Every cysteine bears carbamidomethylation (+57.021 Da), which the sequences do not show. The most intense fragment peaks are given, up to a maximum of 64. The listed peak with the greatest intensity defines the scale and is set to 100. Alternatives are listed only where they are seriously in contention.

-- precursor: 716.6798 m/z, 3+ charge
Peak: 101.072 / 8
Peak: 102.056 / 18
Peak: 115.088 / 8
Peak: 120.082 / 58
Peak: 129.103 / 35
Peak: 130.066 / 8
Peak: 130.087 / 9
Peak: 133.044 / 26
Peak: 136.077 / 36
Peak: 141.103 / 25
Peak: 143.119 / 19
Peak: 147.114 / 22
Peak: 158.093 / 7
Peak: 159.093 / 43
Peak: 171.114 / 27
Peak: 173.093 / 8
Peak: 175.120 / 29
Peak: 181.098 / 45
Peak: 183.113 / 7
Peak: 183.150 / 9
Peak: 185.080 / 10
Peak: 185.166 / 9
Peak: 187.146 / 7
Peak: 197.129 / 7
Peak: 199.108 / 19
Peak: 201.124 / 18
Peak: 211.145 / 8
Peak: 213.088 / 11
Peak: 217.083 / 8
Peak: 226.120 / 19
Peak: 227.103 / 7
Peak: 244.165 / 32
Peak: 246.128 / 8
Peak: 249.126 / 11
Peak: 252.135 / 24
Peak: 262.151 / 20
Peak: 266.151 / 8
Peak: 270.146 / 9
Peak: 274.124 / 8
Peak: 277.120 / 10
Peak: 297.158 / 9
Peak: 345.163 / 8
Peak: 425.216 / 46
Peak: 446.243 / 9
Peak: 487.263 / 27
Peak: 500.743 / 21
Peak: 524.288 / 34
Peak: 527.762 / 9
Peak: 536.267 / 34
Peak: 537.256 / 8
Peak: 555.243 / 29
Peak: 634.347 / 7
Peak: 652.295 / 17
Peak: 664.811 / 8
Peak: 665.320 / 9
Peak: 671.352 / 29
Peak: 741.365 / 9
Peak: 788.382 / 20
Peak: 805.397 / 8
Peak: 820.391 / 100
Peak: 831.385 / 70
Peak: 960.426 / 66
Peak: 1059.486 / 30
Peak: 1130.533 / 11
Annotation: 175.120 [y1 +R]; 262.151 [y2 +S]; 425.216 [y3 +Y]; 524.288 [y4 +V]; 671.352 [y5 +F]; 831.385 [y6 +C]; 960.426 [y7 +Q(deam)]; 1059.486 [y8 +V]; 1130.533 [y9 +A]; 226.120 [b3 +APG]; 297.158 [b4 +A]; 555.243 [b6 +EE]; 652.295 [b7 +P]; 820.391 [b9 +PA]; 158.093 [y1-17]; 788.382 [y14-18^2+]; 141.103 [a2]; 143.119 [internal AV-28]; 171.114 [internal AV]; 173.093 [internal TA]; 181.098 [internal PT-18]; 199.108 [internal PT]; 227.103 [internal EP]; 252.135 [internal APT-18]; 266.151 [internal PPA]; 270.146 [internal APT]; 102.056 [E immonium]; 120.082 [F immonium]; 133.044 [C(cam) immonium]; 136.077 [Y immonium]
Top candidate: APGAEEPPAPTAVQ(deam)CFVYSR (confidence 0.99)
Precursor mass error: +8.5 ppm; Organism: Homo sapiens; Neutral mass: 2147.018 Da

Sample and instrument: This one is from Homo sapiens. Sample conditions: method: Q Exactive, LC-MS/MS. Digestion enzyme: trypsin. The spectra were recorded with HCD fragmentation.